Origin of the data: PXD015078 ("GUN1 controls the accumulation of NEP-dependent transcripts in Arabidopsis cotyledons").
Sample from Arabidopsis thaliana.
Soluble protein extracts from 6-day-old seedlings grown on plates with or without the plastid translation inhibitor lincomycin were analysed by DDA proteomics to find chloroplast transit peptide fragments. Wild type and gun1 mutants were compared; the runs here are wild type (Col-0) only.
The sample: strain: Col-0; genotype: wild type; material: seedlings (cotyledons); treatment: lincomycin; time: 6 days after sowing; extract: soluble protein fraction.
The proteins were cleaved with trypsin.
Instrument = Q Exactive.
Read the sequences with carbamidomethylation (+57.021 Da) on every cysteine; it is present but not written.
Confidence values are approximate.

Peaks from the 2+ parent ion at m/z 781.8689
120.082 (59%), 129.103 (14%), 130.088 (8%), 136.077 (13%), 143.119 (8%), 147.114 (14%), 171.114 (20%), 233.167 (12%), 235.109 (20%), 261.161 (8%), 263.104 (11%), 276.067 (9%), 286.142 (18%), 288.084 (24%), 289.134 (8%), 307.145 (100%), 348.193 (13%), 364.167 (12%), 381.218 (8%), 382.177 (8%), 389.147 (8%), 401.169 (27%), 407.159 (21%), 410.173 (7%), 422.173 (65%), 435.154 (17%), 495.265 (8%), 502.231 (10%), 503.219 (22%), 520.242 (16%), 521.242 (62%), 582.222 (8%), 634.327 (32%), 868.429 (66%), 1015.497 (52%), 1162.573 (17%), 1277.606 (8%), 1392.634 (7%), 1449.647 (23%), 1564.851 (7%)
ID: IGDDFFSFIVDCK
Probability correct: 0.99
Other candidates: nothing close
Calculated monoisotopic mass: 1561.7123 Da | Precursor error: +7.0 ppm | Matched intensity: 87% | Bond coverage: 11 of 12
Fragment matches: y(2) at 307.145 | y(7) at 868.429 | y(3) at 422.173 | y(4) at 521.242 | immonium F at 120.082 | y(8) at 1015.497 | y(5) at 634.327 | b(4) at 401.169 | int GDD at 288.084 | y(12) at 1449.647 | b(2) at 171.114 | int FS at 235.109 | b(3) at 286.142 | y(9) at 1162.573 | int GDDF at 435.154 | y(1) at 147.114 | y(1)-18 at 129.103 | int SFI at 348.193 | int FI-28 at 233.167 | int FFS-18 at 364.167 | int DF at 263.104 | int DC at 276.067 | y(1)-17 at 130.088 | a(2) at 143.119 | y(10) at 1277.606 | int FFS at 382.177 | int FI at 261.161 | y(2)-18 at 289.134 | int FSFI at 495.265 | y(11) at 1392.634 | int DFF at 410.173